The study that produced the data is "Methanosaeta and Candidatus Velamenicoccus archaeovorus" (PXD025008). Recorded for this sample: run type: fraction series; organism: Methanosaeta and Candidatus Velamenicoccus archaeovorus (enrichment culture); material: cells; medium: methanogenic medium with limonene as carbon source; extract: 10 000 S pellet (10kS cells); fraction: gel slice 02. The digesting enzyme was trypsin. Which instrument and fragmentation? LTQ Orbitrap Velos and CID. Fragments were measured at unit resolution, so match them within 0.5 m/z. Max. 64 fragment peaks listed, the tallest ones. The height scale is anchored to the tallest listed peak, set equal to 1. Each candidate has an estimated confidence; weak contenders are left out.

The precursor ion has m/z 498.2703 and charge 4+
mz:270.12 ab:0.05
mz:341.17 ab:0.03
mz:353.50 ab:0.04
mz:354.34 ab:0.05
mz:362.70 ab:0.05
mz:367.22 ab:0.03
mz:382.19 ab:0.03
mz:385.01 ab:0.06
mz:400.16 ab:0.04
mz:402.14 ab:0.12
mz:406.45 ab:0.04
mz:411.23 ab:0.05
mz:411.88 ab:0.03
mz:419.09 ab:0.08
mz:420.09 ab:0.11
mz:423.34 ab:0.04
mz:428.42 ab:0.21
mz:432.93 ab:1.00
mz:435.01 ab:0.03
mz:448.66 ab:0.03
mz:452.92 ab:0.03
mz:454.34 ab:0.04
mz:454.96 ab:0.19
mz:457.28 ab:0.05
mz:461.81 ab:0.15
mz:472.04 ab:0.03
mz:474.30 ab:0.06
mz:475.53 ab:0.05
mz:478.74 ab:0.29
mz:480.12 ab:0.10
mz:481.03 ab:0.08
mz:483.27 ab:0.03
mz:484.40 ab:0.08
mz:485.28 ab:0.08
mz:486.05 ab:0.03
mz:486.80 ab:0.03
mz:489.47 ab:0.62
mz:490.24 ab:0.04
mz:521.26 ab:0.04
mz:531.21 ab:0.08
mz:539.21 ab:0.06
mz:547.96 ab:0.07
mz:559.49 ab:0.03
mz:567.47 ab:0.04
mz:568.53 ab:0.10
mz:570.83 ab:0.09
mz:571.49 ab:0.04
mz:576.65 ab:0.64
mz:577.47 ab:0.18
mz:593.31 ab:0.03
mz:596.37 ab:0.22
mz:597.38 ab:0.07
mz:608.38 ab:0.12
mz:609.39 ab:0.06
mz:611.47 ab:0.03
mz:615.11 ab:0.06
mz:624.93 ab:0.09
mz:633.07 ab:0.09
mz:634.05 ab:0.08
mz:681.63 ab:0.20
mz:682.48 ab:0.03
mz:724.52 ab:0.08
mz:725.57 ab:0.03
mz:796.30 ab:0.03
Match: FDHTKPLGVSALQGHNIR
Match confidence: 99%
Molecular formula: C88H140N28O25
Calculated monoisotopic mass: 1989.0544 Da
Intensity explained: 37%
Bonds covered: 7 of 17
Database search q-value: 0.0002
Residues the ladder does not order: F1-H3, T4-K5, G8-L12, G14-H15, N16-R18
Fragment assignments:
| m/z | ion |
|---|---|
| 400.16 | b3 |
| 402.14 | y3 |
| 454.96 | y8++ or y13+++ |
| 489.47 | b9-H2O++ or y9-H2O++ |
| 531.21 | y15+++ |
| 568.53 | b11-H2O++ or b16+++ |
| 576.65 | y11++ |
| 596.37 | y5 |
| 597.38 | y5 isotope |
| 633.07 | y12++ |
| 681.63 | y13++ |
| 724.52 | y6 |
| 725.57 | y6 isotope |